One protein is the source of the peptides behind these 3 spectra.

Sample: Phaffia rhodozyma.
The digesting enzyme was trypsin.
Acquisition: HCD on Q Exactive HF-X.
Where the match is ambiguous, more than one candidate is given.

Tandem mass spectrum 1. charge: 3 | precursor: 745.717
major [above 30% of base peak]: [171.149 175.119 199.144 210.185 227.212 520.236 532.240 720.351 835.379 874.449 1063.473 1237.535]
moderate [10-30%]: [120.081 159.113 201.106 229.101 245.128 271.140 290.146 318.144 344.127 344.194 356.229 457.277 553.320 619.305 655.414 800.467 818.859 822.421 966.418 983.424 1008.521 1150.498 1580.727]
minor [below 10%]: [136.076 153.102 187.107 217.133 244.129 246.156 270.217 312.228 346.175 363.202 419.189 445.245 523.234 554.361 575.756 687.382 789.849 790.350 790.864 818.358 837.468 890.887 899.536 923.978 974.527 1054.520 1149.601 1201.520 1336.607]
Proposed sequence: VVLK(+114.04)TPFVSSPMDTVTEDR
Certainty: 99%
Competing matches: -
What each peak is:
y1	175.12
y2	290.15
y3	419.19
y4	520.24
y5	619.31
y6	720.35
y7	835.38
y8	966.42
y9	1063.47
y9 2+	532.24
y10	1150.50
y10 2+	575.76
y11	1237.54
y12	1336.61
y14	1580.73
y14 2+	790.86
b2	199.14
b3	312.23
b4	554.36
b5	655.41
b7	899.54
y7-NH3	818.36
y9-H2O 2+	523.23
a2	171.15
int(VS-CO)	159.11
int(VS)	187.11
int(PM-CO)	201.11
int(PF-CO)	217.13
int(PM)	229.10
int(PF)	245.13
int(PMD)	344.13
int(K(+114.04)T)	344.19
int(TPF)	346.18
int(LK(+114.04))	356.23
int(TPFV)	445.25
int(LK(+114.04)T)	457.28
imm F	120.08

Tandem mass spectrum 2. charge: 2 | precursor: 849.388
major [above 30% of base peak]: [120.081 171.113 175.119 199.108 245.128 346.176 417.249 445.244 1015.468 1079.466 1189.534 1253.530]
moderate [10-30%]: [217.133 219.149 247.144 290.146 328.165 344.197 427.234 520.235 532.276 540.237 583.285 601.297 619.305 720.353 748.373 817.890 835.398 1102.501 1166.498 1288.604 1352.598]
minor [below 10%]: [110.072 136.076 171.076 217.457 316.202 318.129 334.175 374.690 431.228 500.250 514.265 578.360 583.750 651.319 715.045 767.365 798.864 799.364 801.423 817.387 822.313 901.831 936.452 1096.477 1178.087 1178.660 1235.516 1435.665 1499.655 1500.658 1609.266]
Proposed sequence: TPFVSSPM(+15.99)DTVTEDR
Certainty: 99%
Competing matches: -
What each peak is:
y1	175.12
y2	290.15
y4	520.24
y6	720.35
y9 2+	540.24
y10	1166.50
y10 2+	583.75
y11	1253.53
y12	1352.60
y13	1499.66
y14 2+	798.86
b2	199.11
b3	346.18
b4	445.24
b5	532.28
b6	619.31
b10	1079.47
y9-CH4SO	1015.47
y10-CH4SO	1102.50
y11-CH4SO	1189.53
y11-H2O	1235.52
y12-CH4SO	1288.60
y13-CH4SO	1435.67
b3-H2O	328.17
b4-H2O	427.23
b5-H2O	514.27
b6-H2O	601.30
a2	171.11
a4	417.25
parent-CH4SO 2+	817.39
int(PF-CO)	217.13
int(FV-CO)	219.15
int(PF)	245.13
int(FV)	247.14
int(FVS)	334.18
int(PFV)	344.20
int(PFVS)	431.23
imm F	120.08
y14 2+ isotope	799.36
y13 isotope	1500.66

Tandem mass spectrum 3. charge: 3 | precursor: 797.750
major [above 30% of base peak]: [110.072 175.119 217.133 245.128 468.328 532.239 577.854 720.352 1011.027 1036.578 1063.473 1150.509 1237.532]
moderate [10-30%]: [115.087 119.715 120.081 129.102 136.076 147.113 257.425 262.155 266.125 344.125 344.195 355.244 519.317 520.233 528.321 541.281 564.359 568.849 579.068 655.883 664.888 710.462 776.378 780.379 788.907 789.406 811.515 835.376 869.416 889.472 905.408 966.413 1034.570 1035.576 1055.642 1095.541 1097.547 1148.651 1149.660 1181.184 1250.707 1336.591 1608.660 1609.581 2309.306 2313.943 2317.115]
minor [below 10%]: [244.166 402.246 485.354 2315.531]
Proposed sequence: RVVLK(+114.04)TPFVSSPMDTVTEDR
Certainty: 99%
Competing matches: -
What each peak is:
y1	175.12
y4	520.23
y6	720.35
y7	835.38
y8	966.41
y9	1063.47
y9 2+	532.24
y10	1150.51
y11	1237.53
y12	1336.59
b3	355.24
b4	468.33
b5	710.46
b6	811.52
b8	1055.64
b8 2+	528.32
b9 2+	577.85
b11 2+	664.89
b2-NH3 2+	120.08
b8-H2O 2+	519.32
b9-H2O 2+	568.85
b11-H2O 2+	655.88
int(PF-CO)	217.13
int(PF)	245.13
int(PMD)	344.13
int(K(+114.04)T)	344.20

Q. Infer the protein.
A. Inosine-5'-monophosphate dehydrogenase (A0A0F7SXB9).

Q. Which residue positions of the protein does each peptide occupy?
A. RVVLKTPFVSSPMDTVTEDR (66-85), VVLKTPFVSSPMDTVTEDR (67-85), TPFVSSPMDTVTEDR (71-85).

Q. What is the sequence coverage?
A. Of 534 residues, they cover 20 (4%).